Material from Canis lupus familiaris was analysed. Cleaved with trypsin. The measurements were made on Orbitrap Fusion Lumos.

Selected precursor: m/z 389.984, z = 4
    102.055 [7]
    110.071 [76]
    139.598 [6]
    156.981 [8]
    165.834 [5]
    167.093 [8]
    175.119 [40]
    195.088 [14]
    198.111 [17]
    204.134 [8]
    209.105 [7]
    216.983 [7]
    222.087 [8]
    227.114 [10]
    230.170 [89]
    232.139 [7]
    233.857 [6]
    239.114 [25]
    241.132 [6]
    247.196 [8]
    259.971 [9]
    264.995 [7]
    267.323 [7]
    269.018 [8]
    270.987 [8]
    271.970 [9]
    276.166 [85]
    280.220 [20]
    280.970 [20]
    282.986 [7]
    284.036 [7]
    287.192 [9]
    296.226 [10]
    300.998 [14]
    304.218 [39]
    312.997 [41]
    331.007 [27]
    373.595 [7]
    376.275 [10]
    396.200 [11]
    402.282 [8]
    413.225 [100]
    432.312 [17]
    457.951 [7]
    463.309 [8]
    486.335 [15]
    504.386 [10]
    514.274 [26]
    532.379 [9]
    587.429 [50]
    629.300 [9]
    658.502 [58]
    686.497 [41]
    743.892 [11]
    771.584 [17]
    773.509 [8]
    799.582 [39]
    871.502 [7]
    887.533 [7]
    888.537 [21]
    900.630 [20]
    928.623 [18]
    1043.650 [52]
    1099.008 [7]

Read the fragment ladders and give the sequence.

A neutral mass of 1555.907 Da follows from the precursor at m/z 389.984 with charge 4+.

y ladder from the C-terminus, baseline water + proton = 19.018:
y1 175.119: +156.101 = R
y2 276.166: +101.047 = T
y3 413.225: +137.059 = H
y4 514.274: +101.049 = T
y5 629.300: +115.026 = D
Taking the last y ion from MH+ leaves 927.61 = a gap of unknown composition

Series: b; read from: N-terminus; start: a proton (1.007):
b1 587.429: +586.422 = K(+229.16) with the terminal +229.16
b2 686.497: +99.068 = V
b3 799.582: +113.085 = L/I
b4 928.623: +129.041 = E
b5 1043.650: +115.027 = D

We match the spectrum to (+229.16)-K(+229.16)VLEDTHTR, calculated mass 1555.909 Da. These steps cannot tell L from I.

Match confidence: 99%
Matched peaks: 175.119 y1; 276.166 y2; 413.225 y3; 514.274 y4; 629.300 y5; 587.429 b1; 686.497 b2; 799.582 b3; 928.623 b4; 1043.650 b5; 396.200 y3-NH3; 198.111 y3-H2O^2+; 658.502 a2; 771.584 a3; 900.630 a4; 239.114 int. TH; 102.055 imm(E); 110.071 imm(H); 230.170 cleaved tag